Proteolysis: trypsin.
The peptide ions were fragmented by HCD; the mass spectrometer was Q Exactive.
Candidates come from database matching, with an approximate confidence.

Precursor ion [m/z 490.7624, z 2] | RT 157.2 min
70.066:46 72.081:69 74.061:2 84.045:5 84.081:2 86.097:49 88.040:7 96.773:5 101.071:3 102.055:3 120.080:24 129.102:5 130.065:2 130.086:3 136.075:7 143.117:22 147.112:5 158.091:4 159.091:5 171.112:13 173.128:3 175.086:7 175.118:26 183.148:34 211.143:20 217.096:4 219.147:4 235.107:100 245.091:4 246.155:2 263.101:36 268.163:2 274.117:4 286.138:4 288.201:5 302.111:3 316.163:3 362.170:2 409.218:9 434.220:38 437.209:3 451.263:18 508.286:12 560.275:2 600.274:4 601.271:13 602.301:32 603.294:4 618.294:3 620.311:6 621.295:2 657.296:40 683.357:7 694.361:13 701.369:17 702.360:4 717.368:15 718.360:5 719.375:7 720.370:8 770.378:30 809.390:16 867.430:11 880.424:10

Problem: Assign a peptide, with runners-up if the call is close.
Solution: LPLGYFDR
Estimated probability: 99%

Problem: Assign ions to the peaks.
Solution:
- y1, 175.118
- y3, 437.209
- y4, 600.274
- y5, 657.296
- y6, 770.378
- y7, 867.430
- y7++, 434.220
- b2, 211.143
- y1-NH3, 158.091
- a2, 183.148
- internal-PLG, 268.163
- imm P, 70.066
- imm L/I, 86.097
- imm D, 88.040
- imm F, 120.080
- imm Y, 136.075

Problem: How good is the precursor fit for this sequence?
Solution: Calculation gives m/z 490.7636, hence an error of -2.5 ppm.

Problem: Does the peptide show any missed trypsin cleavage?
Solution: There are none.

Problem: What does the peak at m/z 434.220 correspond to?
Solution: The annotation at m/z 434.220 is y7++, which stands for the last 7 residues (PLGYFDR), charge 2+.